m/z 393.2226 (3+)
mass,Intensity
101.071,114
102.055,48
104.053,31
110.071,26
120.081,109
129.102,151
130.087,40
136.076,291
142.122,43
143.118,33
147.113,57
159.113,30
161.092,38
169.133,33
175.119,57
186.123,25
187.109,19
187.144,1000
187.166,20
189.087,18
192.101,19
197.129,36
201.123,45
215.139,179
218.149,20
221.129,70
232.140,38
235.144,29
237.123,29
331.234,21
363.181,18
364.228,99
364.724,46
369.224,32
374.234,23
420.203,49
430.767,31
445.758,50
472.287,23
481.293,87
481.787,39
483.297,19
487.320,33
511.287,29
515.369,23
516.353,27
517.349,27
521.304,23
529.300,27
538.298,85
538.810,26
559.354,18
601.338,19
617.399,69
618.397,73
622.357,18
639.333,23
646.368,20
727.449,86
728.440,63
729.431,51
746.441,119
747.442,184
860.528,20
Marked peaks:
m/z 175.12: y1
m/z 515.37: y4
m/z 727.45: y6
m/z 364.23: y6²⁺
m/z 445.76: y7²⁺
m/z 538.81: y9²⁺
m/z 189.09: b2
m/z 161.09: a2
m/z 136.08: Imm-Y
ID: TSVYPDKLVR
Match probability: 0.99
Calculated mass: 1176.6503 Da
Precursor mass error: -3.6 ppm
Bond coverage: 6 of 9
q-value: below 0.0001
Precursor neutral mass: 1176.646 Da
Residues the ladder does not order: P5-D6, K7-V9
Likely co-fragmented peptide: TITLETGKLAK/3 at m/z 392.24, with y1 147.11, b2 215.14, y2 218.15, y3 331.23, y5 516.35, y6 617.40, y7 746.44

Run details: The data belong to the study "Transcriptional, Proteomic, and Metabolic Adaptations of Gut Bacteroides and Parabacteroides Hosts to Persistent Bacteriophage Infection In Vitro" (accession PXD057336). Proteins were digested with trypsin. Note that the data were acquired on Orbitrap Exploris 480 with HCD fragmentation.